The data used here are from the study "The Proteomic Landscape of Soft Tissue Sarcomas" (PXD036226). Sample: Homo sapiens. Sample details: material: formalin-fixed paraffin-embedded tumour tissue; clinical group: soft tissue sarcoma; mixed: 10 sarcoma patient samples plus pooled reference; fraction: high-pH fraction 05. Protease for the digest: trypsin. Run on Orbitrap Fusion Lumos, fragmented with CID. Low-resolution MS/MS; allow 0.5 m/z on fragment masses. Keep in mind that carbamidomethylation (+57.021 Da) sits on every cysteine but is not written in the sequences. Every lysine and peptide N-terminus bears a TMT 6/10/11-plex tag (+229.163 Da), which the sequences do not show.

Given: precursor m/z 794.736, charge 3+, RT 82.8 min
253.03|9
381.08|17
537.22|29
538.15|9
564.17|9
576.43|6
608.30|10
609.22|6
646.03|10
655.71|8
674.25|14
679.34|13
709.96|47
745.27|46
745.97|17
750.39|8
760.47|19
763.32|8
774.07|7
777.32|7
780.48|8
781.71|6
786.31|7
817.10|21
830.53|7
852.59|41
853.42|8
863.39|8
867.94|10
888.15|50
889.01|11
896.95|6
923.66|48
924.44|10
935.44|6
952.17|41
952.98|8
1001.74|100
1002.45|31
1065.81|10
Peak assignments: 253.03 [y2+]; 381.08 [y3+]; 537.22 [y5+]; 538.15 [y5+ M+1]; 608.30 [y6+]; 679.34 [y7+]; 745.27 [b5-NH3+]; 750.39 [y8+]; 760.47 [y16++ or b13++]; 817.10 [b14++]; 852.59 [b15++]; 863.39 [y9+ or b6+]; 888.15 [b16++]; 923.66 [b17++]; 952.17 [b18++]; 1001.74 [b19++]; 1065.81 [b20++]
Suggested sequence: NTGMETPTGVCAALAAAGVQPH (fairly confident, 90%)
PTMs: only the fixed ones | Bonds covered: 7 of 21 | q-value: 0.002 | Species: Homo sapiens | Precursor neutral mass: 2381.186 Da | Peptide ends: one end was not made by the enzyme